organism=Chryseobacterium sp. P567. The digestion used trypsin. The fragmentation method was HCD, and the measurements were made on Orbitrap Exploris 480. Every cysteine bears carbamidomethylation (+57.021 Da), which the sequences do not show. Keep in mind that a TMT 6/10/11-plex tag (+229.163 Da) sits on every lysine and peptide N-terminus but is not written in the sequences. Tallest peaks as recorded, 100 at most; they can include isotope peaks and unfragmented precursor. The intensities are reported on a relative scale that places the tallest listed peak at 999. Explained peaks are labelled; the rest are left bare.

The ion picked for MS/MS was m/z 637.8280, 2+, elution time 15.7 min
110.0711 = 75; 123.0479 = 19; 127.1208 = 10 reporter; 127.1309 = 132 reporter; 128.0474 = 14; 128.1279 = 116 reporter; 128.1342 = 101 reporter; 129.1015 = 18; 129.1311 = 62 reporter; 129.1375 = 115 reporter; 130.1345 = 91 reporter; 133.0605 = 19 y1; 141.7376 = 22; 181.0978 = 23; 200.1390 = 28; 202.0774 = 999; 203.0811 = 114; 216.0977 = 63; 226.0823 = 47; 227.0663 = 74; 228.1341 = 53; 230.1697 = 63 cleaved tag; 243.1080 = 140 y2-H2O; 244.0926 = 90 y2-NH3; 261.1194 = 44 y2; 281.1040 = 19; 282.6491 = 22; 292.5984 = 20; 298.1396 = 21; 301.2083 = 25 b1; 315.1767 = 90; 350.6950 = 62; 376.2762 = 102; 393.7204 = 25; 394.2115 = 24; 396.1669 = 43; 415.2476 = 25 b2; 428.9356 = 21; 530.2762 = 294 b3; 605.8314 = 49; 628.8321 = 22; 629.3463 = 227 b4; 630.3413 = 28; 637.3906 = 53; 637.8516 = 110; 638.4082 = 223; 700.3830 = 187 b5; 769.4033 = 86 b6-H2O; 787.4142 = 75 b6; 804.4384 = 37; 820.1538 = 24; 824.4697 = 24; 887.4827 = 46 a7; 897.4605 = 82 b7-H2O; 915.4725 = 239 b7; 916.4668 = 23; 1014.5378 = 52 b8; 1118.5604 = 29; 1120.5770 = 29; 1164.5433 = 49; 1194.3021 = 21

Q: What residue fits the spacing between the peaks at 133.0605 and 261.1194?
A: The peaks are 128.0589 apart, matching glutamine (Q) with residue mass 128.0586.

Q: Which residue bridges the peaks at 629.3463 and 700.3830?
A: The observed gap, 71.0367, agrees with the residue mass of alanine (A), 71.0371.

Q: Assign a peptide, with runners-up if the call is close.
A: ANDVASQVQN 99%

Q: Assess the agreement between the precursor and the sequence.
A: -4.0 ppm, based on a calculated m/z of 637.8305.

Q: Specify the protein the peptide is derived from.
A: YtxH domain-containing protein (EG352_04570, A0A1Z3W0W3, Chryseobacterium indologenes), residues 55 to 64 (shared; other genes: 1).

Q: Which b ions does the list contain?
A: b1, b2, b3, b4, b5, b6, b7 and b8.